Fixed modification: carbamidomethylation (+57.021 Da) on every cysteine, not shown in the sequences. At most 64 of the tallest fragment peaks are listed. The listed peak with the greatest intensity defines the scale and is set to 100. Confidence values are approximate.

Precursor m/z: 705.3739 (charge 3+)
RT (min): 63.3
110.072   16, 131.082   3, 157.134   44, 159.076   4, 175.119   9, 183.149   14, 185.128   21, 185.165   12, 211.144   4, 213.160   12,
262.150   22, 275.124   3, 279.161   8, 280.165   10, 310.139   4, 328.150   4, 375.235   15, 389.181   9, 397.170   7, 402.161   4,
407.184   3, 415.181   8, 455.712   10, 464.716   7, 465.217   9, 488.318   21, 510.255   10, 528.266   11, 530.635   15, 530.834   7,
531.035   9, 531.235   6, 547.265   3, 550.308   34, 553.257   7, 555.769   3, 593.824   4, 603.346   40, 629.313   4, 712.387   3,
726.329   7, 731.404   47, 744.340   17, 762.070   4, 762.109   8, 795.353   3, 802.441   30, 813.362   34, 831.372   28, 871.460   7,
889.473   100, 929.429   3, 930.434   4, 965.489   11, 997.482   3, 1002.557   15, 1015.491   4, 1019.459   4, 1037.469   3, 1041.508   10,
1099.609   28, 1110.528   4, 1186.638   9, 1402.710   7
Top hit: AIPTESITDSPISAQDLLSR
Confidence: high
Elemental formula: C90H152N24O34
Monoisotopic mass: 2113.0903 Da
Precursor error: +4.5 ppm
Bond coverage: 13 of 19
Protein match: Zinc finger protein 282 (ZNF282, Q9UDV7)
Species: Homo sapiens
Precursor neutral mass: 2113.100 Da
Fragment matches: 175.119 is y1, 262.150 is y2, 375.235 is y3, 488.318 is y4, 603.346 is y5, 731.404 is y6, 802.441 is y7, 889.473 is y8, 1002.557 is y9, 1099.609 is y10, 550.308 is y10^2+, 1186.638 is y11, 593.824 is y11^2+, 1402.710 is y13, 965.489 is y18^2+, 185.128 is b2, 712.387 is b7, 1015.491 is b10, 871.460 is y8-18, 997.482 is b10-18, 157.134 is a2, 131.082 is SA-28 internal, 159.076 is SA internal, 183.149 is IP-28 internal, 211.144 is IP internal, 310.139 is PTE-18 internal, 328.150 is PTE internal, 402.161 is SAQD internal, 415.181 is PTES internal, 528.266 is PTESI internal, 629.313 is PTESIT internal

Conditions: The biological material was derived from Homo sapiens. U2OS cells expressing lysine-deficient SUMO (K0-SUMO); SUMO-conjugated proteins purified, digested with Lys-C, SUMO-modified peptides enriched, measured unfractionated and in fractions F0-F6 on a Q Exactive HF. Tandem mass spectra were obtained by HCD.